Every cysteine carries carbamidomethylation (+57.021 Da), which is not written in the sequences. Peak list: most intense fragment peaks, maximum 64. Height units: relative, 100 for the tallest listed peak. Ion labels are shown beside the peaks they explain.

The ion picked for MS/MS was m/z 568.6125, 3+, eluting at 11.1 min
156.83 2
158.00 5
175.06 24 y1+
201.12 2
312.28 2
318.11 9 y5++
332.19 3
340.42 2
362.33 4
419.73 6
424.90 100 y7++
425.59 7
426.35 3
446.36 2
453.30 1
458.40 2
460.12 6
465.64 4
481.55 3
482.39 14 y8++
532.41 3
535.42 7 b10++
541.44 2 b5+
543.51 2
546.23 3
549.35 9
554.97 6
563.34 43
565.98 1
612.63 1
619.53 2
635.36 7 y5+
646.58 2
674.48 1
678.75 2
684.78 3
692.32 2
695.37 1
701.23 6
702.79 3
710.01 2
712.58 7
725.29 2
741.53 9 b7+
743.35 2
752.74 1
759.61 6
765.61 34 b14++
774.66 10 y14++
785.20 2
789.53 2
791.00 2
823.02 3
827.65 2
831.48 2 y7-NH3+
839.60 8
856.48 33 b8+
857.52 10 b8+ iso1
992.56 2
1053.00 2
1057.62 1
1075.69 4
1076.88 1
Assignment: RAQNAAEN[Deamidated]GRPYAER
Est. probability: 0.99
Mods: deamidation on N8
Calculated mass: 1702.8135 Da
Bond coverage: 6 of 14
Protein: ATP synthase gamma chain (atpG, A9W2R2)
Protein positions: 34-48
Organism: Methylorubrum extorquens
Order not shown by the fragments: A2-A5, A6-E7, G9-R10, P11-E14

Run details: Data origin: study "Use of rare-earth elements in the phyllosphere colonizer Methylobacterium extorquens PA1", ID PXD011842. The specimen is from Methylorubrum extorquens PA1. Sample conditions: strain: PA1; material: bacterial cells. The protein sample was treated with trypsin for digestion. Acquisition: HCD on Orbitrap Fusion. The fragment scans are low resolution (about ±0.5 m/z).